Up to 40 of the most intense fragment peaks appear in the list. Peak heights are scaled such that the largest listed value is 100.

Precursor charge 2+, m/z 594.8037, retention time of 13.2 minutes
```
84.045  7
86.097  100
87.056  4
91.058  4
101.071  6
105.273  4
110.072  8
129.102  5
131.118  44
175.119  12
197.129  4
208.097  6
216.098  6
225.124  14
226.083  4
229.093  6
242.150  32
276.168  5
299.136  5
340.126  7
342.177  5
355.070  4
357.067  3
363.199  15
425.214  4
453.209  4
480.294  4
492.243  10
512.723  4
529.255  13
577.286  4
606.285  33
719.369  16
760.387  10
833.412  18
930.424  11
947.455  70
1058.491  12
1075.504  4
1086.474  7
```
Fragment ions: 84.045 (Imm-E-H2O); 86.097 (Imm-L/I); 87.056 (Imm-N); 101.071 (Imm-Q); 175.119 (y(1)); 225.124 (b(2)-NH3); 229.093 (internal NN); 242.150 (b(2)); 276.168 (y(2)); 342.177 (internal NNL); 363.199 (y(3)); 453.209 (b(4)-NH3); 492.243 (y(4)); 529.255 (y(9)-H2O^2+); 606.285 (y(5)); 719.369 (y(6)); 833.412 (y(7)); 930.424 (y(8)-NH3); 947.455 (y(8)); 1058.491 (y(9)-NH3); 1075.504 (y(9))
Rank 1: LQNNLNESTR
Match confidence: high
Modifications: none
Chemical formula: C47H81N17O19
Calculated monoisotopic mass: 1187.5895 Da
Error: +2.8 ppm
Share of listed intensity explained: 74%
Bonds covered: 9 of 9
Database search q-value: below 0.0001
Measured neutral mass: 1187.593 Da
Order not fixed by the main ion series: none

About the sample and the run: Proteolysis was carried out with trypsin. Ions fragmented via HCD.